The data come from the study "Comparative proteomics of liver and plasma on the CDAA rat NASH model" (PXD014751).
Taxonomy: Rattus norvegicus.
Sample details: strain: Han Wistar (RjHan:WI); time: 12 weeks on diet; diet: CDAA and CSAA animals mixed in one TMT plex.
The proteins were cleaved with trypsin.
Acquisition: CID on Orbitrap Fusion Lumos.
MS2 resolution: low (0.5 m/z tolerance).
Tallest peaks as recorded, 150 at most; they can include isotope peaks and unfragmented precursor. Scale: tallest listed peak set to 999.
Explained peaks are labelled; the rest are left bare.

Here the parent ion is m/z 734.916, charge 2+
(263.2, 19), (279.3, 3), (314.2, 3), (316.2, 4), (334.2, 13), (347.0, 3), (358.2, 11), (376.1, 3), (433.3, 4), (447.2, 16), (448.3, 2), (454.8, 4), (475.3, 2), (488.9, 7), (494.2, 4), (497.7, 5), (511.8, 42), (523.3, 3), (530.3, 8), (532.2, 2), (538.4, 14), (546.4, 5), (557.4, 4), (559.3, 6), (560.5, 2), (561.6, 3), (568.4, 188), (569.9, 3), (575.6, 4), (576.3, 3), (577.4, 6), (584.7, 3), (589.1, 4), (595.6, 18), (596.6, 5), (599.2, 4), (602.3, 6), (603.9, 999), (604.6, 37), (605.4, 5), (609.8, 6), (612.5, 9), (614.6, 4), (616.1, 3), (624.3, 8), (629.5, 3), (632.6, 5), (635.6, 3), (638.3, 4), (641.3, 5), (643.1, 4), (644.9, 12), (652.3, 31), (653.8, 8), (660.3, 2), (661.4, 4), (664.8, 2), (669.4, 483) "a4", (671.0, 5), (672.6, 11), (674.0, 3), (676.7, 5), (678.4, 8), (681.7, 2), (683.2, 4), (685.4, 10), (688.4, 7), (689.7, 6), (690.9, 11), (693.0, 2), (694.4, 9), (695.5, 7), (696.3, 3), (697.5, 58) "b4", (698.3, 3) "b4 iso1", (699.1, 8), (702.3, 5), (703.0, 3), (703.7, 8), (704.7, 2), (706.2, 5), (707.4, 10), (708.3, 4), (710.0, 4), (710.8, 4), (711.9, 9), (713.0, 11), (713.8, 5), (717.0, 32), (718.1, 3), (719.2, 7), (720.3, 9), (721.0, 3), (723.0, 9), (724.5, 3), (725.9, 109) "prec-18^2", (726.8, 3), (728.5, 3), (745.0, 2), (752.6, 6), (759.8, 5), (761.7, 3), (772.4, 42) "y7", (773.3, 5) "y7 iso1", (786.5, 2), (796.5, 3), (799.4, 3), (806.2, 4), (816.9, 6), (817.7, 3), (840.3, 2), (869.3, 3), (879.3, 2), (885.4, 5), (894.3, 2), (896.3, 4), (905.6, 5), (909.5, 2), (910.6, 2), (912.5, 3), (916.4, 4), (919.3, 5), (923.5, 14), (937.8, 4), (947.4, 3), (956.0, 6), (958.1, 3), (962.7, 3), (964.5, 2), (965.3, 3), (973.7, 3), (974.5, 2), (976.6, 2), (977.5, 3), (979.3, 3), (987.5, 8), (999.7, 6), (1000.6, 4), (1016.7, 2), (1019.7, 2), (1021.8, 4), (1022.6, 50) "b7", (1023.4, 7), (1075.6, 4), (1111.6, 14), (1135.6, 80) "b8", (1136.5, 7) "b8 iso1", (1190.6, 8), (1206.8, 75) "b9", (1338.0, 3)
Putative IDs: {"[TMT6plex]-QPELPEVIAML": "secure, 99%"}
PTMs: a TMT 6/10/11-plex tag on the N-terminus | Elemental formula: C64[13C]4H114N13[15N]O19S | Intensity explained: 31% | Protein match: Catenin delta 1 (Ctnnd1, A0ABK0LIE1) | Protein positions: 365-375 | Precursor neutral mass: 1467.817 Da | Cleavage: one end was not made by the enzyme